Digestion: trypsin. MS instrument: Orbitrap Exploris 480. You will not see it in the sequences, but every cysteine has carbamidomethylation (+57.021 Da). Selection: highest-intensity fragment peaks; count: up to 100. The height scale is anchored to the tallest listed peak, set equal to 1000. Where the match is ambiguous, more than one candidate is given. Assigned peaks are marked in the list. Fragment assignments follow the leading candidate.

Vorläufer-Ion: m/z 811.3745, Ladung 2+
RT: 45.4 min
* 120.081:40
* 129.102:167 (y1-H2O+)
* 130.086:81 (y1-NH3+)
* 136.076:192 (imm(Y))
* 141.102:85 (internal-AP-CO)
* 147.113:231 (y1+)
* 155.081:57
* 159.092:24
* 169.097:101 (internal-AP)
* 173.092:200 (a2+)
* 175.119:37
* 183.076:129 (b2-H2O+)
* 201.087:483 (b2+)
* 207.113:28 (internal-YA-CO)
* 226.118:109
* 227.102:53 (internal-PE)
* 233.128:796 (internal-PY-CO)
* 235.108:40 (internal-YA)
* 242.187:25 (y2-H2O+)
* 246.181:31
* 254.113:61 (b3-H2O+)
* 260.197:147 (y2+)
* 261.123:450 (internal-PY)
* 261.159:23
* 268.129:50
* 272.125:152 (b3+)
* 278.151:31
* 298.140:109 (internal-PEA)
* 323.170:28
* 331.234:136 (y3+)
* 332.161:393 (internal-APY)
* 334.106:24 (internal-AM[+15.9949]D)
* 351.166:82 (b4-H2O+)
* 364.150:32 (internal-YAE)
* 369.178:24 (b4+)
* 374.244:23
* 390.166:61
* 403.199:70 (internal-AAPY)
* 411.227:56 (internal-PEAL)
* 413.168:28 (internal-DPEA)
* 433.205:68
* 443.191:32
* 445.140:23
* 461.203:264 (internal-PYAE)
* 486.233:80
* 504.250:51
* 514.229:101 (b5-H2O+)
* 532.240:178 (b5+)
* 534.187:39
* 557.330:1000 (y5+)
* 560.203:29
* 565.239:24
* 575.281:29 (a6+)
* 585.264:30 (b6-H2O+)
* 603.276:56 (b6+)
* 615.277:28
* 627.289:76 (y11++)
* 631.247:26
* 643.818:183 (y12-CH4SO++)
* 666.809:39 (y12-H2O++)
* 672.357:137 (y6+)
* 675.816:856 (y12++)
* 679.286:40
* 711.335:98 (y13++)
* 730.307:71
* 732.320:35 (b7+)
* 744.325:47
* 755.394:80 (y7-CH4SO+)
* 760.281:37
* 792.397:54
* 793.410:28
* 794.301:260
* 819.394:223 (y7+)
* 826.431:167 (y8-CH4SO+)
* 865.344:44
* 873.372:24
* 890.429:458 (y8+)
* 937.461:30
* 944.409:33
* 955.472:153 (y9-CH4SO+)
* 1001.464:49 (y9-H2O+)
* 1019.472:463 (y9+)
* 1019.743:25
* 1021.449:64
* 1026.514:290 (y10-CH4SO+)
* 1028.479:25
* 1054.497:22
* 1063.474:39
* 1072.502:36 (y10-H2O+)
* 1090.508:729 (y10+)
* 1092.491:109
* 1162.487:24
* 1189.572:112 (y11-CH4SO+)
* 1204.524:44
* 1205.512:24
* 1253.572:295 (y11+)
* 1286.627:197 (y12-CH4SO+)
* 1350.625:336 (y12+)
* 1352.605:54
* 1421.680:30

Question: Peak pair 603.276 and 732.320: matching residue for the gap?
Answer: The residue mass of glutamate (E) is 129.043, which matches the gap of 129.044.

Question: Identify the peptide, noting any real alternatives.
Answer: EAAPYAEAM[+15.9949]DPEALK
Chance of being right: 99%

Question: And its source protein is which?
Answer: Apolipoprotein A-IV (A0A8C4E2Y0), residues 141 to 155 (shared; other genes: 1).

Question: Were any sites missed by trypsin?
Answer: No.

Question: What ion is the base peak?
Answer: Ion: y5+. m/z: 557.330. Corresponds to the last 5 residues (PEALK), charge 1+.